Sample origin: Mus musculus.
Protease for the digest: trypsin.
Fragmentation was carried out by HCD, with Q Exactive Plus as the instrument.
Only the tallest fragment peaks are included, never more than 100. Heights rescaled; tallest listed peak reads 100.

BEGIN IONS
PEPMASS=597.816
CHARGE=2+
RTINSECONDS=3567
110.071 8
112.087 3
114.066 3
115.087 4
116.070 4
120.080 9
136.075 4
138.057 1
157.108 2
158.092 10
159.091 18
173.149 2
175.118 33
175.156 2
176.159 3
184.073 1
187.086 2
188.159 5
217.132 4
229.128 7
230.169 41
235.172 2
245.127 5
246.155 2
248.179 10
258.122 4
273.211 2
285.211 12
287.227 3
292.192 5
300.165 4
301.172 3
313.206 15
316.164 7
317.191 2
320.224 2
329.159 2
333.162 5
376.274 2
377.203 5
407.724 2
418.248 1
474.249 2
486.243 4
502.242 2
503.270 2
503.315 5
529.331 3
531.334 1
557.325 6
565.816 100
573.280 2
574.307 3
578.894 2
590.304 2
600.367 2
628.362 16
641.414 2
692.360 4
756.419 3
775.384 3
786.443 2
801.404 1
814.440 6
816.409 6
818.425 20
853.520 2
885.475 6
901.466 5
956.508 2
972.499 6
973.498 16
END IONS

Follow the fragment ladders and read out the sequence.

At charge 2+, a precursor m/z of 597.816 gives a neutral mass of 1193.617 Da.

y ladder, read from the C-terminal end, beginning with water plus a proton (19.018):
y1 175.118: +156.100 = R
y2 246.155: +71.037 = A
y3 317.191: +71.036 = A
y4 503.270: +186.079 = W
y5 574.307: +71.037 = A
y7 818.425: +244.118 = maybe F + P, or L/I + M; order not shown
Gap between the last y ion and the whole peptide (MH+): 376.20 = M(+15.99) with the terminal +229.16

Starting from a proton (1.007), the b series reads from the N-terminus:
b1 377.203: +376.196 = M(+15.99) with the terminal +229.16
b ion 692.360: +315.157 = an unresolved gap

Result: (+229.16)-M(+15.99)<gap 244.118>AWAAR, incomplete where a mass is shown.

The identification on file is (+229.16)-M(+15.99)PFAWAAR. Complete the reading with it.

Gap 244.118 -> PF (244.121)
The peptide's calculated mass is 1193.622 Da.

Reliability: confident
Peak labels:
| m/z | ion |
|---|---|
| 175.118 | y1+ |
| 246.155 | y2+ |
| 317.191 | y3+ |
| 503.270 | y4+ |
| 574.307 | y5+ |
| 818.425 | y7+ |
| 377.203 | b1+ |
| 692.360 | b4+ |
| 157.108 | y1-H2O+ |
| 158.092 | y1-NH3+ |
| 229.128 | y2-NH3+ |
| 300.165 | y3-NH3+ |
| 486.243 | y4-NH3+ |
| 801.404 | y7-NH3+ |
| 557.325 | b3-CH4SO+ |
| 628.362 | b4-CH4SO+ |
| 814.440 | b5-CH4SO+ |
| 885.475 | b6-CH4SO+ |
| 956.508 | b7-CH4SO+ |
| 565.816 | precursor-CH4SO++ |
| 316.164 | internal PFA |
| 329.159 | internal AWA |
| 502.242 | internal PFAW |
| 573.280 | internal PFAWA |
| 112.087 | immonium R-NH3 |
| 120.080 | immonium F |
| 159.091 | immonium W |
| 230.169 | whole tag |